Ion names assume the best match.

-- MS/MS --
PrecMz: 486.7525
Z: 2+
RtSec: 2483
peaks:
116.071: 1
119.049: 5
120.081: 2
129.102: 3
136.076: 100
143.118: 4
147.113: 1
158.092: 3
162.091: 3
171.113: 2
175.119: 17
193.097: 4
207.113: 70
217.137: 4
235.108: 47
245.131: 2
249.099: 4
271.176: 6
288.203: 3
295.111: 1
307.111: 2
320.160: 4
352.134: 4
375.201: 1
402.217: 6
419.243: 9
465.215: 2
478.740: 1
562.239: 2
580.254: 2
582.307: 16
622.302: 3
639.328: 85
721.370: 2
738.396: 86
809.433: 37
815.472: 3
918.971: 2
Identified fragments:
- 175.119: y1
- 288.203: y2
- 419.243: y3
- 582.307: y4
- 639.328: y5
- 738.396: y6
- 809.433: y7
- 235.108: b2
- 158.092: y1-NH3
- 271.176: y2-NH3
- 402.217: y3-NH3
- 622.302: y5-NH3
- 721.370: y6-NH3
- 207.113: a2
- 143.118: AV-CO internal
- 171.113: AV internal
- 217.137: ML-CO internal
- 245.131: ML internal
- 295.111: YM internal
- 320.160: VGY internal
- 352.134: GYM internal
- 465.215: GYML internal
- 136.076: immonium Y
Possible identities:
#1 YAVGYMLR	99%
PTMs: none
Calculated mass: 971.4899 Da
Mass error: +0.6 ppm
Explained intensity: 93%
Backbone bonds with an ion: 7 of 7
Source protein: Chitinase-3-like protein 1 (CHI3L1, P36222)
Location: 239-246
Protein's organism: Homo sapiens
Measured neutral mass: 971.490 Da
Residues the ladder does not order: none

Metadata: Organism(s): Homo sapiens. The fragmentation method was HCD.